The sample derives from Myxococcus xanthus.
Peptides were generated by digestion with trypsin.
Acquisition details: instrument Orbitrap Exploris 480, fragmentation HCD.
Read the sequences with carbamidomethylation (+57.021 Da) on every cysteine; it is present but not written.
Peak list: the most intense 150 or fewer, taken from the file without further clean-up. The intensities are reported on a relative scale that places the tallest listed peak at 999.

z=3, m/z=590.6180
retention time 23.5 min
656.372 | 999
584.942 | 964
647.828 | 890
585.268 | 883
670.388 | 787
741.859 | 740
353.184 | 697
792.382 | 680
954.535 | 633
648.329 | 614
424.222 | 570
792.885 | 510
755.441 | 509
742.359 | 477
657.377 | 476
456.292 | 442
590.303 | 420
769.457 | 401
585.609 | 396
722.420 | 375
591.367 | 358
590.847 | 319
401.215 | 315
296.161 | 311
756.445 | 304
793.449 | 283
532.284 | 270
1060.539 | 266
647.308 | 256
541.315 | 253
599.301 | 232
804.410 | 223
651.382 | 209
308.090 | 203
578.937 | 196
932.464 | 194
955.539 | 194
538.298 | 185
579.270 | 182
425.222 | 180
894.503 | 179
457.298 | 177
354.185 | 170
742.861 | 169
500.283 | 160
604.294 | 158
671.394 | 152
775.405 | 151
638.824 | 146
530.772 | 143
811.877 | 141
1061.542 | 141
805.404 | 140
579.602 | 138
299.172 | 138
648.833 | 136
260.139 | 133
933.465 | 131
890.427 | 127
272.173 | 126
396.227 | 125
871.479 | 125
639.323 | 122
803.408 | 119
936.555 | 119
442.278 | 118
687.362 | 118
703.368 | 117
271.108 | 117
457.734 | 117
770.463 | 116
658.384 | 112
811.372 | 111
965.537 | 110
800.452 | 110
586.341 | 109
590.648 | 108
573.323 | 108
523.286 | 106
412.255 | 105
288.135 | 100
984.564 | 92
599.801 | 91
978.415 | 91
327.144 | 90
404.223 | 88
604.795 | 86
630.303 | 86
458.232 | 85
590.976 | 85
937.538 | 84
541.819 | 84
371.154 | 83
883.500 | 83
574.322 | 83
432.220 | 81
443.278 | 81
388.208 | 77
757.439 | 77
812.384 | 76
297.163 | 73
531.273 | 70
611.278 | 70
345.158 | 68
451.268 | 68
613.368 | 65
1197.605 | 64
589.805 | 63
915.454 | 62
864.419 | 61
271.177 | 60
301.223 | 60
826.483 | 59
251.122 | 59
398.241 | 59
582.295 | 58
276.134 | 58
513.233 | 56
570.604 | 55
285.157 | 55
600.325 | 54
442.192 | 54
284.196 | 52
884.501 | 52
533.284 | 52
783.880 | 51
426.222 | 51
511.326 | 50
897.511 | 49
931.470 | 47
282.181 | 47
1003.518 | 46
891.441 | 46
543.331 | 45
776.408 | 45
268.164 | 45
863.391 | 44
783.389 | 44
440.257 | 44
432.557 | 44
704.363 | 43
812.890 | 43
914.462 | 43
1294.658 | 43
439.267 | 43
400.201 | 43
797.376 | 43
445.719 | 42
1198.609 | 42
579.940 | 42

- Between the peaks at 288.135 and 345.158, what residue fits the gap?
  The gap comes to 57.023. The residue that fits is glycine (G), residue mass 57.021.

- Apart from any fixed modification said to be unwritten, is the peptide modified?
  None.

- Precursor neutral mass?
  1768.832 Da; that is (m/z − 1.00728) times 3.

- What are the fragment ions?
  404.223 y3 +TQR, 532.284 y4 +Q, 647.308 y5 +D, 775.405 y6 +K, 388.208 y6++, 890.427 y7 +D, 445.719 y7++, 1003.518 y8 +L, 1060.539 y9 +G, 530.772 y9++, 1197.605 y10 +H, 599.301 y10++, 1294.658 y11 +P, 647.828 y11++, 741.859 y13++ +GM, 792.382 y14++ +T, 288.135 b2 +WT, 345.158 b3 +G, 638.824 y11-H2O++, 327.144 b3-H2O, 611.278 b11-NH3++, 260.139 a2, 584.942 p-NH3+++, 531.273 y9++ isotope, 533.284 y4 isotope, 599.801 y10++ isotope, 639.323 y11-H2O++ isotope, 648.329 y11++ isotope, 648.833 y11++ 2nd isotope, 742.359 y13++ isotope, 742.861 y13++ 2nd isotope, 776.408 y6 isotope, 792.885 y14++ isotope, 1061.542 y9 isotope, 1198.609 y10 isotope

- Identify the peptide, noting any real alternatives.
  WTGMPHGLDKDQTQR
Posterior probability: 0.99

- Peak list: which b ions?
  b2 and b3.

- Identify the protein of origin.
  Big-1 domain-containing protein (BHS09_13065, A0AAE6G7K5), residues 373 to 387.

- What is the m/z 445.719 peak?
  Peak m/z 445.719 -> y7++: the last 7 residues (DKDQTQR), charge 2+.